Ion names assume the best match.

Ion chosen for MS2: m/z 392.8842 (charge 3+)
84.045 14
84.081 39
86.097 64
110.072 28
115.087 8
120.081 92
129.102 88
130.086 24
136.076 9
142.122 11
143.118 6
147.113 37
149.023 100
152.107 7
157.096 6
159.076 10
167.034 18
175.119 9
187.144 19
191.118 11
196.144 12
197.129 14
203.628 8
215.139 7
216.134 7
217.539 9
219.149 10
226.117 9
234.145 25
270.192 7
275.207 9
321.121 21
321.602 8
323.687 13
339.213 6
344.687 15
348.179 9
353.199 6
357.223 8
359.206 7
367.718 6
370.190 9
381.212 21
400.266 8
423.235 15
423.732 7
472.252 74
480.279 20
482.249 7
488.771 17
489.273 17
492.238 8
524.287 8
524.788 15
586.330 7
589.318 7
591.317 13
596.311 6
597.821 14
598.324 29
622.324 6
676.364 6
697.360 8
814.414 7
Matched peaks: 147.11 (y1); 234.15 (y2); 381.21 (y3); 480.28 (y4); 353.20 (y6 2+); 270.19 (b2); 357.22 (b3); 472.25 (b4); 697.36 (b6); 129.10 (y1-H2O); 130.09 (y1-NH3); 216.13 (y2-H2O); 591.32 (y5-NH3); 344.69 (y6-NH3 2+); 339.21 (b3-H2O); 84.05 (imm Q-NH3); 84.08 (imm K-NH3); 86.10 (imm L/I); 120.08 (imm F)
Match: RISDPQVFSK - 99%
Chemical formula: C52H85N15O16
Theoretical neutral mass: 1175.6299 Da
Precursor error: +0.8 ppm
Share of listed intensity explained: 49%
Cleavages seen: 7 of 9
Order not shown by the fragments: R1-I2, P5-Q6

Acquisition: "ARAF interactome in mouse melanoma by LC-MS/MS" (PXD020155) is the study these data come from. Taxon: Mus musculus. Sample details: strain: NRAS-mutated mouse melanoma cells; material: cultured melanoma cells; medium: HAM F-12 with 10% fetal bovine serum; extract: anti-ARAF immunoprecipitation, on-bead tryptic digest. Proteins were proteolysed with trypsin. Instrument and fragmentation method: Q Exactive HF-X, HCD.